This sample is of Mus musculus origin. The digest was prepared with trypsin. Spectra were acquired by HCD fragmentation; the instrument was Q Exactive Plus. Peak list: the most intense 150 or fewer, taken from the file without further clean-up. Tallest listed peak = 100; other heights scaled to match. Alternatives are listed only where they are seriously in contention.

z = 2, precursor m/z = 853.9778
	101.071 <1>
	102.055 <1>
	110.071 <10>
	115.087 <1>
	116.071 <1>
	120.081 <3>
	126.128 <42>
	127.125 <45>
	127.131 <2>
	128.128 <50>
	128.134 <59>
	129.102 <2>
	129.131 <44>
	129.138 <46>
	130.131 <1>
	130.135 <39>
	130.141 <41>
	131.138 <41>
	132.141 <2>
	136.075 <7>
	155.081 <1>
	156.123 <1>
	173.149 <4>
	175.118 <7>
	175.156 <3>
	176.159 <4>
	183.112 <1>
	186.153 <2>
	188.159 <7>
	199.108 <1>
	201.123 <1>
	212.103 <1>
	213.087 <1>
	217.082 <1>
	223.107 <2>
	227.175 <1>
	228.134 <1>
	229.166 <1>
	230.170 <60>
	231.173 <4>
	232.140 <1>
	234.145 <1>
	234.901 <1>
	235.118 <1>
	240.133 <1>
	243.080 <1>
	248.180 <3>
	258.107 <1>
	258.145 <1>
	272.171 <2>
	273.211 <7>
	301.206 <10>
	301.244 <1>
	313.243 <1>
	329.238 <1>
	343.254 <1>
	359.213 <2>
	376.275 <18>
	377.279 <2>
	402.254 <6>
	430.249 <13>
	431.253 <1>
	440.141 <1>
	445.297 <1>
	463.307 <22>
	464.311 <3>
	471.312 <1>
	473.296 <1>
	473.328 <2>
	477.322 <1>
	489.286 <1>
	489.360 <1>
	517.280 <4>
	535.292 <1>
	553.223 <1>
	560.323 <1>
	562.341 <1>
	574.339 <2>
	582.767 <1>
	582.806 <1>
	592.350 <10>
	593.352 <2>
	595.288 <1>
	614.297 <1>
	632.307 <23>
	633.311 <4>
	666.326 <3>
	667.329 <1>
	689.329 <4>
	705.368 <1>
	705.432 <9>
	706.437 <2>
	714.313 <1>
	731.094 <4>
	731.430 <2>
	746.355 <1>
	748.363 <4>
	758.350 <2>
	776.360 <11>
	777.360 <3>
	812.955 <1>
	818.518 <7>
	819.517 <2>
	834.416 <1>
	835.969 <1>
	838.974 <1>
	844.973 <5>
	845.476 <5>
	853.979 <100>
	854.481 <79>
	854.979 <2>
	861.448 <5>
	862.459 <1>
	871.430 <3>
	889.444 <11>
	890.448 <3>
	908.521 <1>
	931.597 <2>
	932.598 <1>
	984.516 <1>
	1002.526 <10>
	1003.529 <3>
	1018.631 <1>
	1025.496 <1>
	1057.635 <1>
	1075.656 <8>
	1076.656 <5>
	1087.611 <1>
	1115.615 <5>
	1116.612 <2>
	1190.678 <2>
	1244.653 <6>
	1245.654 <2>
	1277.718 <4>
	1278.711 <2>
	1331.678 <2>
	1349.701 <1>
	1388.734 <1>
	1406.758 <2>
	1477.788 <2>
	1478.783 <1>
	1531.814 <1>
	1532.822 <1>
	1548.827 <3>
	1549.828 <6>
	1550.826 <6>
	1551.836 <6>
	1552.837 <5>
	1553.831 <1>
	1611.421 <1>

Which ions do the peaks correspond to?
376.275 is y1, 463.307 is y2, 592.350 is y3, 705.432 is y4, 818.518 is y5, 931.597 is y6, 1018.631 is y7, 1075.656 is y8, 1190.678 is y9, 1277.718 is y10, 1406.758 is y11, 301.206 is b1, 430.249 is b2, 517.280 is b3, 632.307 is b4, 689.329 is b5, 776.360 is b6, 889.444 is b7, 1002.526 is b8, 1115.615 is b9, 1244.653 is b10, 1331.678 is b11, 445.297 is y2-H2O, 574.339 is y3-H2O, 1057.635 is y8-H2O, 1388.734 is y11-H2O, 614.297 is b4-H2O, 758.350 is b6-H2O, 871.430 is b7-H2O, 984.516 is b8-H2O, 273.211 is a1, 402.254 is a2, 489.286 is a3, 748.363 is a6, 861.448 is a7, 1087.611 is a9, 844.973 is precursor-H2O 2+, 853.979 is precursor 2+, 183.112 is internal SL-H2O, 201.123 is internal SL, 217.082 is internal ES, 227.175 is internal LL, 240.133 is internal GSL-H2O, 258.145 is internal GSL, 102.055 is immonium E, 230.170 is tag ion, 126.128 is reporter, 127.125 is reporter, 127.131 is reporter, 128.128 is reporter, 128.134 is reporter, 129.131 is reporter, 129.138 is reporter, 130.131 is reporter, 130.135 is reporter, 130.141 is reporter, 131.138 is reporter, 132.141 is reporter iso1, 231.173 is tag ion iso1, 377.279 is y1 iso1, 431.253 is b2 iso1, 464.311 is y2 iso1, 593.352 is y3 iso1, 633.311 is b4 iso1, 706.437 is y4 iso1, 777.360 is b6 iso1, 819.517 is y5 iso1, 845.476 is precursor-H2O 2+ iso1, 854.481 is precursor 2+ iso1, 854.979 is precursor 2+ iso2, 862.459 is a7 iso1, 890.448 is b7 iso1, 932.598 is y6 iso1, 1003.529 is b8 iso1, 1076.656 is y8 iso1, 1116.612 is b9 iso1, 1245.654 is b10 iso1, 1278.711 is y10 iso1

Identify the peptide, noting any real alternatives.
(tmt)-AESDGSLLLESK(tmt)
Reliability: 0.99
Other possibilities: none found

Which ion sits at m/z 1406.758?
The annotation at m/z 1406.758 is y11, which stands for the last 11 residues (ESDGSLLLESK), charge 1+.